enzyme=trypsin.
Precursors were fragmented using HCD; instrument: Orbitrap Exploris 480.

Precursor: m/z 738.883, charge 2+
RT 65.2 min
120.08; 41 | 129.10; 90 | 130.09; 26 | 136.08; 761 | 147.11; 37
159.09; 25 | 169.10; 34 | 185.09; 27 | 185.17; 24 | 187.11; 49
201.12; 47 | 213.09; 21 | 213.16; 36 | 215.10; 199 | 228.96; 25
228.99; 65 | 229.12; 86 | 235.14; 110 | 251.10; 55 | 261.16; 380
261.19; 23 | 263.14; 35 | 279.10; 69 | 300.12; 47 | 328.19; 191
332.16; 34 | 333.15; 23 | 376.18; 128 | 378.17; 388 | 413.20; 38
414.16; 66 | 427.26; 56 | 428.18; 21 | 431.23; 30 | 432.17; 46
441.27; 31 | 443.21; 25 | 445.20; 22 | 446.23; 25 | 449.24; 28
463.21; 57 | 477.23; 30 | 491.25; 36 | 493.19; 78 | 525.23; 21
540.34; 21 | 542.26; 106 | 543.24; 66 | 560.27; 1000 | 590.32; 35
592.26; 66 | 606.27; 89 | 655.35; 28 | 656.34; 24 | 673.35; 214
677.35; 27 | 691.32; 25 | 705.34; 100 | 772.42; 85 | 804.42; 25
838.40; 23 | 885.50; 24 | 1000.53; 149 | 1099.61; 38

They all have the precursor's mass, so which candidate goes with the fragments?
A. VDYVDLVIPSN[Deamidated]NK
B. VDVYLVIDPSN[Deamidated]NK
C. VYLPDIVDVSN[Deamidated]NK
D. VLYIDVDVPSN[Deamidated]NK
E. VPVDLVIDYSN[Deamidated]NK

A (VDYVDLVIPSN[Deamidated]NK). Number of matched b and y ions: 15 for A, 9 for B, 5 for C, 6 for D and 5 for E.

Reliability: strong, 95%
Peak assignments:
560.27,y5+
136.08,imm. Y
378.17,b3+
261.16,y2+
673.35,y6+
215.10,b2+
328.19,internal-VDL
1000.53,y9+
376.18,y3+
235.14,internal-YV-CO
542.26,y5-H2O+
705.34,b6+
129.10,y1-H2O+
229.12,internal-DL
772.42,y7+
493.19,internal-DYVD
279.10,internal-DY
592.26,b5+
414.16,internal-PSN[Deamidated]N
543.24,y5-NH3+
427.26,internal-VDLV
251.10,internal-DY-CO
187.11,a2+
300.12,internal-PSN[Deamidated]
201.12,internal-DL-CO
1099.61,y10+
413.20,internal-IPSN[Deamidated]
147.11,y1+
491.25,internal-YVDL
213.16,internal-LV
263.14,internal-YV
441.27,internal-DLVI
477.23,b4+
449.24,a4+
655.35,y6-H2O+
185.09,internal-PS
677.35,a6+
130.09,y1-NH3+
804.42,b7+
185.17,internal-LV-CO
885.50,y8+
445.20,y4-H2O+